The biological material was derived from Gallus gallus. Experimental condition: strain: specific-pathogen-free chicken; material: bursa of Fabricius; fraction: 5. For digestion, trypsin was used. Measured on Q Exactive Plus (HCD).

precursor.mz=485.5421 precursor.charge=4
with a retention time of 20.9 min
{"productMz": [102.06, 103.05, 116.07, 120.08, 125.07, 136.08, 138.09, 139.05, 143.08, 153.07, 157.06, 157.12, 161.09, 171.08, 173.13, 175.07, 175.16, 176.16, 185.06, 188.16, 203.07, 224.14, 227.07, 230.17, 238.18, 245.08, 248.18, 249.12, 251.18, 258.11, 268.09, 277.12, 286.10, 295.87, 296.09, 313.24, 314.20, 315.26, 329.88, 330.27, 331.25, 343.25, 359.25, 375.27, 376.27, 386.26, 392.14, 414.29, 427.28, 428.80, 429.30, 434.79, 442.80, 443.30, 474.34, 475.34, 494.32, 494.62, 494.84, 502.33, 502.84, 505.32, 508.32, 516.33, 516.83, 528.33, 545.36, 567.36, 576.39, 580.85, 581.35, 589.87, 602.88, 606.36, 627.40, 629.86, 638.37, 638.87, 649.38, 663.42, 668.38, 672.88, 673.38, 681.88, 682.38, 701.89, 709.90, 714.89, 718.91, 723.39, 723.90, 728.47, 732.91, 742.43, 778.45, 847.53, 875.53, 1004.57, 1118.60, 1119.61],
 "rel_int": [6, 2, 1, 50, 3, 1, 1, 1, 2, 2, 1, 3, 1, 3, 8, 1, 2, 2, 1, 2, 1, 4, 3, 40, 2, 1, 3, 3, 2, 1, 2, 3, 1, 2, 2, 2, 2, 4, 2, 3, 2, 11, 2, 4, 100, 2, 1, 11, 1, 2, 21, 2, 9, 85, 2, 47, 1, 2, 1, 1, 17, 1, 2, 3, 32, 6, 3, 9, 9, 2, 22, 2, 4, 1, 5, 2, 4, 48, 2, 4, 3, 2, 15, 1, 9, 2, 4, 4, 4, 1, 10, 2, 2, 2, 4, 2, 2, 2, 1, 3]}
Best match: (+229.16)-LANK(+229.16)FEDSTVK(+229.16)
Reliability: confident, 99%
Modifications: a TMT 6/10/11-plex tag on the N-terminus, a TMT 6/10/11-plex tag on K4 and a TMT 6/10/11-plex tag on K11 | Theoretical neutral mass: 1938.1395 Da | Precursor error: -0.1 ppm | Matched intensity: 73% | Bonds covered: 10 of 10 | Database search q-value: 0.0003 | Source protein: Protein disulfide-isomerase A3 (PDIA3, Q8JG64) | Stretches of unproven order: none
Fragment matches: 102.06 immonium E; 120.08 immonium F; 175.07 int. DS-CO; 185.06 int. DS-H2O; 203.07 int. DS; 227.07 int. ED-H2O; 230.17 intact tag; 238.18 y2++; 245.08 int. ED; 249.12 int. FE-CO; 277.12 int. FE; 315.26 a1; 343.25 b1; 359.25 y1-NH3; 376.27 y1; 392.14 int. FED; 414.29 b2; 434.79 b4-NH3++; 443.30 b4++; 475.34 y2; 508.32 b5-NH3++; 516.83 b5++; 528.33 b3; 576.39 y3; 581.35 b6++; 629.86 b7-H2O++; 638.87 b7++; 663.42 y4; 673.38 b8-H2O++; 682.38 b8++; 723.90 b9-H2O++; 732.91 b9++; 778.45 y5